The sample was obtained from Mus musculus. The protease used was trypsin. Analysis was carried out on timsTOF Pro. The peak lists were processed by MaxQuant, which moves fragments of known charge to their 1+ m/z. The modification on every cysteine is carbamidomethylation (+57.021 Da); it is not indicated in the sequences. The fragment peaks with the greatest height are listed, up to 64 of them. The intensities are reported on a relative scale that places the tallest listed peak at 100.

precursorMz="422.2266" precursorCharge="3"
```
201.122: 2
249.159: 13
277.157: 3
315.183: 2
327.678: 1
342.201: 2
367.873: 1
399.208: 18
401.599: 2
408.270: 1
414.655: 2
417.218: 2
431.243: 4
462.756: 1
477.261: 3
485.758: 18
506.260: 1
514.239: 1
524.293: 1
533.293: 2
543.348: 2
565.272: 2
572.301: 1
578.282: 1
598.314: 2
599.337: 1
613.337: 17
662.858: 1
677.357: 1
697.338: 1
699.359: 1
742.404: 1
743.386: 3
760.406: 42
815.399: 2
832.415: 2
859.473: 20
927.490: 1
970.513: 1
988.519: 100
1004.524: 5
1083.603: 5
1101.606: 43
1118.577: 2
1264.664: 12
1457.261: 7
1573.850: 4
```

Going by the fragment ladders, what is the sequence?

From precursor m/z 422.2266 and charge 3+, the neutral mass comes to 1263.658 Da.

y ladder as read from the C-terminus, with water plus a proton (19.018) as the base:
y? 399.208: +380.190 = an unresolved gap
y? 613.337: +214.129 = maybe L/I + T; order not shown
y? 760.406: +147.069 = F
y? 859.473: +99.067 = V
y? 988.519: +129.046 = E
y? 1101.606: +113.087 = L/I
Remaining mass between the last y ion and MH+: 163.06 = Y

Partial sequence: YLEVF[214.129][380.190]. Read L as L or I.

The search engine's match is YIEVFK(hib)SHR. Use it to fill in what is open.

The gap of 214.129 is K(hib), calculated 214.132.
The gap of 380.190 is SHR, calculated 380.192.
Its calculated mass is 1263.661 Da, and the precursor gives 1263.658.

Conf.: 90%
Assigned peaks: y_3 +SHR 399.208 | y_4 +K(hib) 613.337 | y_5 +F 760.406 | y_6 +V 859.473 | y_7 +E 988.519 | y_8 +I 1101.606 | y_8^3 367.873 | b_2 +YI 277.157 | b_7^2 477.261 | y_5-H2O 742.404 | y_5-NH3 743.386 | y_7-H2O 970.513 | y_7-H2O^2 485.758 | y_8-H2O 1083.603 | a_2 249.159 | p 1264.664 | internal IEV 342.201